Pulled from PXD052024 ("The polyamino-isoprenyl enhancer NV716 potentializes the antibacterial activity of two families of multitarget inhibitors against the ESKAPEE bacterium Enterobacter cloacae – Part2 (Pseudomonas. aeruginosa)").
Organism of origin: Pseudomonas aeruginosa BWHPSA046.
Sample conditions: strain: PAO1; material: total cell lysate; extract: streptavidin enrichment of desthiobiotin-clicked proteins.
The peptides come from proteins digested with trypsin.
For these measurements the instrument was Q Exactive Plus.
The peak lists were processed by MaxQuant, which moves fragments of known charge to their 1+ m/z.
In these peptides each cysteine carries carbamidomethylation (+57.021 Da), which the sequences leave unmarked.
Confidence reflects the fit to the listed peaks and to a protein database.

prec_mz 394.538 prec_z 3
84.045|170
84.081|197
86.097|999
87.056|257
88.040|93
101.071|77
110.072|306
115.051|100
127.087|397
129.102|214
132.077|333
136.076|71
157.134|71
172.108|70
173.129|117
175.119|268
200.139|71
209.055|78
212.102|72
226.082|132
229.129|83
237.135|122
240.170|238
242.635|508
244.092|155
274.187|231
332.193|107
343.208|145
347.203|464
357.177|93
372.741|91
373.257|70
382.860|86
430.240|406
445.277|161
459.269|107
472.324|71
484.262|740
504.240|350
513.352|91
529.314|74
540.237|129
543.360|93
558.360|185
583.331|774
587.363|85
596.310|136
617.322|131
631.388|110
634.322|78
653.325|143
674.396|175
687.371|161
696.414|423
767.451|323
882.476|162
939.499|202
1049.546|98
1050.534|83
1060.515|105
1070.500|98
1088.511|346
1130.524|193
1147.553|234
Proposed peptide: NQGDALVHATR (prob. 99%)
Modifications: none | Chemical formula: C48H80N18O17 | Calculated mass: 1180.5949 Da | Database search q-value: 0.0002 | Protein's organism: Pseudomonas aeruginosa | Residues the ladder does not order: N1-Q2, A9-T10
Peak labels: {"84.045": "imm Q-NH3", "86.097": "imm L/I", "87.056": "a1", "88.040": "imm D", "101.071": "imm Q", "110.072": "imm H", "175.119": "y1", "226.082": "b2-NH3", "237.135": "int. VH", "242.635": "y4 2+", "244.092": "int. GDA", "347.203": "y3", "357.177": "int. GDAL", "484.262": "y4", "583.331": "y5", "696.414": "y6", "767.451": "y7", "882.476": "y8", "939.499": "y9", "1049.546": "y10-H2O", "1050.534": "y10-NH3"}